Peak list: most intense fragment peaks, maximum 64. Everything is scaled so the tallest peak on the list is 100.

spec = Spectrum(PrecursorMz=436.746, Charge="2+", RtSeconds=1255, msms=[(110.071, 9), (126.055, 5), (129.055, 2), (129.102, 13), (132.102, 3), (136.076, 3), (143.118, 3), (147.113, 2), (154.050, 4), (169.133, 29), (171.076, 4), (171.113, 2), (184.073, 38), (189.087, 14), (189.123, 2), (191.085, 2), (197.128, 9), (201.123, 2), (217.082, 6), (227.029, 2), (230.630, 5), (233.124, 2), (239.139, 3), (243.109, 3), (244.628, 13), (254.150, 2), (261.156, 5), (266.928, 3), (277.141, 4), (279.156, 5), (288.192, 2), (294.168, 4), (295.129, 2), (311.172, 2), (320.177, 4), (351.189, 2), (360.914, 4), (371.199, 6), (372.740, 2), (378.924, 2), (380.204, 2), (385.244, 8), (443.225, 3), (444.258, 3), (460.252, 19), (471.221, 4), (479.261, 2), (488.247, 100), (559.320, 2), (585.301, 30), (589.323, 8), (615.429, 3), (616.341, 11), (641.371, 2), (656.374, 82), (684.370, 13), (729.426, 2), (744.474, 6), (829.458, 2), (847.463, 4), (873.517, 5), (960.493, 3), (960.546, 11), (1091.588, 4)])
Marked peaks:
- y1+ +L, 132.102
- y2+ +G, 189.123
- y3+ +V, 288.192
- y4+ +P, 385.244
- b2+ +HR, 294.168
- b3+ +G, 351.189
- b4+ +H, 488.247
- b4++, 244.628
- b5+ +P, 585.301
- b6+ +V, 684.370
- b7++ +G, 371.199
- y2-H2O+, 171.113
- b2-NH3+, 277.141
- b4-NH3+, 471.221
- a4+, 460.252
- a6+, 656.374
- internal PVG, 254.150
- imm H, 110.071
Candidate peptides:
1. HRGHPVGL, very high, 99%
Formula: C38H61N15O9
Calculated mass: 871.4777 Da
Matched intensity: 54%
Protein: Tripartite motif-containing protein 14 (TRIM14, Q14142)
Protein's organism: Homo sapiens
Stretches of unproven order: H1-R2

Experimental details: The sample was prepared from Homo sapiens. Sample details: material: lung tumor tissue; clinical group: non-small cell lung carcinoma; extract: MHC class I immunoprecipitation (W6/32), eluted peptides. Digestion: none; peptides measured without protease treatment. Instrument = orbitrap.